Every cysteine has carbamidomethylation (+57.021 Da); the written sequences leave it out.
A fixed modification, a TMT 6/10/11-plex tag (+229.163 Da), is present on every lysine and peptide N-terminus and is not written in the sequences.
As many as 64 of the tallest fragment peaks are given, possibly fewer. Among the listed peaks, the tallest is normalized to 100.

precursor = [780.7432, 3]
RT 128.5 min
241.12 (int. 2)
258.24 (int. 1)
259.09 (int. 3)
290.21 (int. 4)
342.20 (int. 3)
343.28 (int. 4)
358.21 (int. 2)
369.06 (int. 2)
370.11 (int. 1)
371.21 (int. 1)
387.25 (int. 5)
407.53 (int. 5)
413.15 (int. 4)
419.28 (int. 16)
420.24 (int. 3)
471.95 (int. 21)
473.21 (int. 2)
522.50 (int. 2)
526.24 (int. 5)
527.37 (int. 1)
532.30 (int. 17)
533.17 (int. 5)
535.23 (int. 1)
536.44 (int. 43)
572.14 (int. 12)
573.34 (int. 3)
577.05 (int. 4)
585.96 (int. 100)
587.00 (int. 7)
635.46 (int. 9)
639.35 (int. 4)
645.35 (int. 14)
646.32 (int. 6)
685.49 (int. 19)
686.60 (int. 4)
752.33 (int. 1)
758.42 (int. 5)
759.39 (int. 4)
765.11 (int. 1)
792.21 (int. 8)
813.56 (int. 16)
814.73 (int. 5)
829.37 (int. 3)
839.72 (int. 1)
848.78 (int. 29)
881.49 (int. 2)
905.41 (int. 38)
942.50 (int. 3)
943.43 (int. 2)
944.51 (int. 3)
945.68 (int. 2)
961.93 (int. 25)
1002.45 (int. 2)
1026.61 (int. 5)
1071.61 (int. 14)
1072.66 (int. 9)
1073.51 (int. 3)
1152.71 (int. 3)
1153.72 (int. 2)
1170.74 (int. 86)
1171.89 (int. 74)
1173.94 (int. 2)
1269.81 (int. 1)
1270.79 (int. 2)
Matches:
  DQVLQEEVPEDAILLEDR [near certain]
Calculated monoisotopic mass: 2339.2059 Da
Precursor mass error: +0.8 ppm
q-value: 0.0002
Organism: Paratrimastix pyriformis
Order taken from the database: D1-L4, P9-E10, D11-A12, D17-R18
Marked peaks: 585.96 = y10++; 1170.74 = y10 or b8; 536.44 = b7++; 905.41 = b14++; 848.78 = b13++; 961.93 = b15++; 471.95 = b6++; 685.49 = b4; 532.30 = y4; 813.56 = b5; 419.28 = y3; 1071.61 = b7; 645.35 = y5; 635.46 = y11++; 1072.66 = b7 isotope; 792.21 = b12++; 646.32 = y5 isotope; 533.17 = y4 isotope; 758.42 = y6; 814.73 = b5 isotope; 290.21 = y2; 686.60 = b4 isotope; 944.51 = y8; 942.50 = b6; 420.24 = y3 isotope; 945.68 = y8 isotope; 943.43 = b6 isotope; 1269.81 = y11

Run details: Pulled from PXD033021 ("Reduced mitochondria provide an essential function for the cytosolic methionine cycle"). organism=Paratrimastix pyriformis. The sample: material: cells; tmt channels: differential centrifugation subcellular fractions (LOPIT). For digestion, trypsin was used. Fragmentation by CID; spectra measured on Orbitrap Fusion. Fragment masses are of low resolution, good to about 0.5 m/z.